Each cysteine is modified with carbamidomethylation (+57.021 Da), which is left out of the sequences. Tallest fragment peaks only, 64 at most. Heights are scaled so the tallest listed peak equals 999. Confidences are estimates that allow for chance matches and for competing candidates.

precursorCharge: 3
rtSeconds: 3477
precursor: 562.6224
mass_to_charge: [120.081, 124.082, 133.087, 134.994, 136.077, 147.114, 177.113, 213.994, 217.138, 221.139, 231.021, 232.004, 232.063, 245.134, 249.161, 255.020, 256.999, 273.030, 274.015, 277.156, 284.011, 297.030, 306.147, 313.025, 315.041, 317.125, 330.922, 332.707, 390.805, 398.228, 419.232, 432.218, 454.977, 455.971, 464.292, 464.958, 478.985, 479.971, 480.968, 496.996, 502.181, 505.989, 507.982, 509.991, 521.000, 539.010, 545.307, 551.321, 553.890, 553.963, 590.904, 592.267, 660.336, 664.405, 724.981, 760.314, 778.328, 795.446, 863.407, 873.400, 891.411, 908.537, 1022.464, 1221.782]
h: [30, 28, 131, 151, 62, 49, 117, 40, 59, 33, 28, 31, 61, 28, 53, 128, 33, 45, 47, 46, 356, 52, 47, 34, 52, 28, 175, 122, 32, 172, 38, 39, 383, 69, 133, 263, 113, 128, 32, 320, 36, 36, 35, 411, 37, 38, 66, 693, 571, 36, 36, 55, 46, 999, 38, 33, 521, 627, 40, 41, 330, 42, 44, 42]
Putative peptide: LYEGEADIMISFAVK (very strong, 99%)
Formula: C77H120N16O24S
Calculated monoisotopic mass: 1684.8382 Da
Error: +4.2 ppm
Explained intensity: 49%
Protein's organism: Homo sapiens
Peak identities:
F immonium: 120.081
Y immonium: 136.077
y1: 147.114
internal IM-28: 217.138
internal IM: 245.134
a2: 249.161
b2: 277.156
internal SFA: 306.147
y6^2: 332.707
y7^2: 398.228
internal ISFA: 419.232
y4: 464.292
y5: 551.321
b5: 592.267
y6: 664.405
b7-18: 760.314
b7: 778.328
y7: 795.446
b8-18: 873.400
b8: 891.411
y8: 908.537
b9: 1022.464

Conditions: Source species: Homo sapiens. Digest: trypsin. Fragmented using HCD.